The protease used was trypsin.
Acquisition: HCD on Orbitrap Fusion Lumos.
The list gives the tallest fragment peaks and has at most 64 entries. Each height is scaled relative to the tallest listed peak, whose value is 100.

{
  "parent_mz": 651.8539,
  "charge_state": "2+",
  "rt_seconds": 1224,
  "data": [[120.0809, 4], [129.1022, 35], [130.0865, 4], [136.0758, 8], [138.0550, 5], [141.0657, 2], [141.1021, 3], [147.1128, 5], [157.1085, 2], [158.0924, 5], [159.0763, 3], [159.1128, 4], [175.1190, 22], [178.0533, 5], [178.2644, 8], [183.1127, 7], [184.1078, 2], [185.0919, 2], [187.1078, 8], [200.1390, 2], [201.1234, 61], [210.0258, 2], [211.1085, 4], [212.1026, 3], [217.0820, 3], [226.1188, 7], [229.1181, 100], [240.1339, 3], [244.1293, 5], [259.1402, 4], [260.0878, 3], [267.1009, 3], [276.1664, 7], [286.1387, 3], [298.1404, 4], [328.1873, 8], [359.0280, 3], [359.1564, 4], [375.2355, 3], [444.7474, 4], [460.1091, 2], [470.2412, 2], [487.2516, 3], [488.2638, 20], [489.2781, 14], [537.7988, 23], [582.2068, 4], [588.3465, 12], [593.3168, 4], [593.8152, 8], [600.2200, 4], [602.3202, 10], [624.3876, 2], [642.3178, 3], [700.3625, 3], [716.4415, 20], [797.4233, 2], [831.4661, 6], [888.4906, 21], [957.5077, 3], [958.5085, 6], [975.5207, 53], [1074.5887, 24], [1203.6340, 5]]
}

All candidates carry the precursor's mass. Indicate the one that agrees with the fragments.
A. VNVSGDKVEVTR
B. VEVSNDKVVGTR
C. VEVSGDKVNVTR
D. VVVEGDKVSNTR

It is C, VEVSGDKVNVTR. b and y ion matches: 6 for A, 12 for B, 17 for C and 4 for D.

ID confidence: 0.99
Fragment assignments: b2+ (229.1181), a2+ (201.1234), y9+ (975.5207), y10+ (1074.5887), y10++ (537.7988), y1+ (175.1190), y8+ (888.4906), y9++ (488.2638), y6+ (716.4415), y4+ (489.2781), y5+ (588.3465), y11++ (602.3202), internal VS (187.1078), b3+ (328.1873), y2+ (276.1664), y7+ (831.4661), internal DK (244.1293), y11+ (1203.6340), y1-NH3+ (158.0924), y11-H2O++ (593.3168), internal VSGD (359.1564), y2-NH3+ (259.1402), internal VS-CO (159.1128), y8++ (444.7474), b2-H2O+ (211.1085), y9-H2O+ (957.5077), internal SGD (260.0878), y3+ (375.2355), y1-H2O+ (157.1085)